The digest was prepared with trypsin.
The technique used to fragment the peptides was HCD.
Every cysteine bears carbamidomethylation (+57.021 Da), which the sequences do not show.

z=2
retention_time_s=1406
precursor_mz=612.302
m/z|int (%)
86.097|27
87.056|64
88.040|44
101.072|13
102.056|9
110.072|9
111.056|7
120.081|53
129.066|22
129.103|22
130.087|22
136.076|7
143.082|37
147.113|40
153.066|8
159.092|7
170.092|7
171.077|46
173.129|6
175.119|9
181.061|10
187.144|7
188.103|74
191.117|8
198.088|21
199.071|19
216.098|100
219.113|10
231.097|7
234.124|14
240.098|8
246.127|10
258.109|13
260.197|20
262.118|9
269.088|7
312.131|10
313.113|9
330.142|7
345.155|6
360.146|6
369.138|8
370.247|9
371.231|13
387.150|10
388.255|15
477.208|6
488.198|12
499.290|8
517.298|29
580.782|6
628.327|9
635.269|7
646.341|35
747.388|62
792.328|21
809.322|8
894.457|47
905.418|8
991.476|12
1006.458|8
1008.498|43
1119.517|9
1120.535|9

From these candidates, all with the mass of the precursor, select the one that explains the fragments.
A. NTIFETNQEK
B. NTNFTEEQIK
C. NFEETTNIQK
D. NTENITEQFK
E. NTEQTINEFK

Result: B, NTNFTEEQIK.

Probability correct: 0.99
Labelled peaks:
- y1+, 147.113
- y2+, 260.197
- y3+, 388.255
- y4+, 517.298
- y5+, 646.341
- y6+, 747.388
- y7+, 894.457
- y8+, 1008.498
- b2+, 216.098
- b3+, 330.142
- b4+, 477.208
- y1-H2O+, 129.103
- y1-NH3+, 130.087
- y3-H2O+, 370.247
- y3-NH3+, 371.231
- y4-H2O+, 499.290
- y5-H2O+, 628.327
- y8-NH3+, 991.476
- b2-H2O+, 198.088
- b2-NH3+, 199.071
- b3-H2O+, 312.131
- b3-NH3+, 313.113
- a1+, 87.056
- a2+, 188.103
- internal TE, 231.097
- internal NF-CO, 234.124
- internal EQ-H2O, 240.098
- internal EQ, 258.109
- internal NF, 262.118
- internal EEQ-H2O, 369.138
- internal EEQ, 387.150
- internal TEEQ, 488.198
- imm L/I, 86.097
- imm Q, 101.072
- imm E, 102.056
- imm F, 120.081